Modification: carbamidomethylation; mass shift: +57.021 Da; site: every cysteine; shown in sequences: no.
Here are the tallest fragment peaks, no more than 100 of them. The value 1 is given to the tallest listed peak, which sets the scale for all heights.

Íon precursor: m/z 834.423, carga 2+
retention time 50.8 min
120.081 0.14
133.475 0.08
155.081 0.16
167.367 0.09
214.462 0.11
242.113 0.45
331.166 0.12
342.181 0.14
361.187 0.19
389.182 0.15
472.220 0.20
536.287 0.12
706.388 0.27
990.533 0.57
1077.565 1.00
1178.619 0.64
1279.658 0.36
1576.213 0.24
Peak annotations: imm F at 120.081 | b2 at 155.081 | b3 at 242.113 | a4 at 361.187 | b4 at 389.182 | b5-H2O at 472.220 | y6 at 706.388 | y9 at 990.533 | y10 at 1077.565 | y11 at 1178.619 | y12 at 1279.658
Potential peptides:
1. PGSFTTSGVQAFNQVK: 90%
Theoretical neutral mass: 1666.8315 Da
Protein's organism: Paramecium tetraurelia
Precursor neutral mass: 1666.831 Da

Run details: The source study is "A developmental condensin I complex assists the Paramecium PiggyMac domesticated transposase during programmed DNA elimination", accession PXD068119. Biological source: Paramecium tetraurelia. Digestion protease: trypsin. MS used: timsTOF Pro 2.